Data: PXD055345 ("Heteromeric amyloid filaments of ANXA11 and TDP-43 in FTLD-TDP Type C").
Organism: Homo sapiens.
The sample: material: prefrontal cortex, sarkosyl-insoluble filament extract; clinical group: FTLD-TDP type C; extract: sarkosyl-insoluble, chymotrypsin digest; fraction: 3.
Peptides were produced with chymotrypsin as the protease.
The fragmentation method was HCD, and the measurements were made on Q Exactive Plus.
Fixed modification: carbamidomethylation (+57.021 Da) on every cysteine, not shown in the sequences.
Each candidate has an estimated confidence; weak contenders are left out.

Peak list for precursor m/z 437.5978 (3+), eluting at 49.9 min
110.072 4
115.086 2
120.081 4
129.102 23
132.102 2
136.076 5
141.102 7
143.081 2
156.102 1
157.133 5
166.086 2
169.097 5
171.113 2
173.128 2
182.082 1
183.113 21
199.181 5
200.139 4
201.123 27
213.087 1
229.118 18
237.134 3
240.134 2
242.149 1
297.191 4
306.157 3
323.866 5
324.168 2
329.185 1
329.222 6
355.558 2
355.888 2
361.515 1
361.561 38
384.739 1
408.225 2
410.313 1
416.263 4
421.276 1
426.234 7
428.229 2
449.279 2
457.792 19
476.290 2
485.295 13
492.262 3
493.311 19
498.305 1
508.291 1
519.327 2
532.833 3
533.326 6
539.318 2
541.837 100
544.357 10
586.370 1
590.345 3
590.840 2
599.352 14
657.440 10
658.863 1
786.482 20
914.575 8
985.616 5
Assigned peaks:
y1+ +L	132.102
y3+ +RQ	416.263
y4+ +K	544.357
y5+ +I	657.440
y5++	329.222
y6+ +E	786.482
y7+ +K	914.575
y7++	457.792
y8+ +A	985.616
y8++	493.311
y9++ +P	541.837
y9+++	361.561
y10++ +D	599.352
b2+ +LD	229.118
b10++	590.345
y2-H2O+	242.149
y6-H2O++	384.739
y7-NH3++	449.279
y9-H2O++	532.833
y9-NH3++	533.326
y10-NH3++	590.840
a2+	201.123
int. PA-CO	141.102
int. PA	169.097
int. AK	200.139
int. DP	213.087
int. PAK	297.191
int. AKE	329.185
int. PAKE	426.234
int. PAKEI	539.318
Top candidate: LDPAKEIKRQL (0.99)
Theoretical neutral mass: 1309.7718 Da
Intensity explained: 73%
Backbone bonds with an ion: 9 of 10
Protein: Band 4.1-like protein 2 (EPB41L2, O43491)
Residues: 273-283
Neutral mass: 1309.772 Da
Residues the ladder does not order: R9-Q10